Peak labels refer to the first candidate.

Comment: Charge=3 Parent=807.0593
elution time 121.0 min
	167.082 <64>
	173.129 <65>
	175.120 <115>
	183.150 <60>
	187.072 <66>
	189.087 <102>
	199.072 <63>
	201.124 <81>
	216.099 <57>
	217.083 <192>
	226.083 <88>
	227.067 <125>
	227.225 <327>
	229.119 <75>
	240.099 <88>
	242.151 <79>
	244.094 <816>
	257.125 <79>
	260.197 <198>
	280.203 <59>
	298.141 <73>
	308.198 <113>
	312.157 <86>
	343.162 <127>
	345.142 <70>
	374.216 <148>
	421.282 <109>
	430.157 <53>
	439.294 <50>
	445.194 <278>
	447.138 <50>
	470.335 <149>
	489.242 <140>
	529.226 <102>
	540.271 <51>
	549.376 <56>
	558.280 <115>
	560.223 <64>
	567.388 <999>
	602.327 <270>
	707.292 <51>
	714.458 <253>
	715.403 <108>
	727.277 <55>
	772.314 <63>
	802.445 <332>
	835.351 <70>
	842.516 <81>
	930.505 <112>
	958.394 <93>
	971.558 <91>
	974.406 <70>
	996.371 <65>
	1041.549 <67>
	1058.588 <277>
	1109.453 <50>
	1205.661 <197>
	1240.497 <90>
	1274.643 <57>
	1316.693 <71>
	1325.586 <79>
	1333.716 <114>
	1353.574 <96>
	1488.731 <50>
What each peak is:
187.072 internal GE
189.087 internal SE-CO
199.072 internal SE-H2O
216.099 a2
217.083 internal SE
226.083 b2-H2O
227.067 b2-NH3
244.094 b2
257.125 internal QQ
260.197 y2
308.198 internal PPI
343.162 b3
345.142 internal SEQ
421.282 internal PPIL
430.157 internal GEEN
470.335 y4
529.226 b5
567.388 y5
714.458 y6
772.314 b7
842.516 y7
958.394 b8
971.558 y8
1058.588 y9
1205.661 y10
1316.693 y11-NH3
1333.716 y11
Top hit: DQVGEENWQQFSEQFPPILK
Reliability: confident, 99%
Modified residues: none
Formula: C110H159N27O35
Calculated monoisotopic mass: 2418.1492 Da
Precursor error: +2.8 ppm
Intensity explained: 56%
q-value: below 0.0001
Protein match: Transportin-2 (tnpo2b, A0A8M9PNK8)
Neutral mass: 2418.156 Da
Residues whose order the peaks leave open: D1-Q2, G4-E5, E6-N7, P17-I18, L19-K20

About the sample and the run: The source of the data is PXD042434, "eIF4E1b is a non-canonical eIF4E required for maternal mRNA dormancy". Taxonomy: Danio rerio. Peptides were produced with trypsin as the protease. Which fragmentation method? HCD.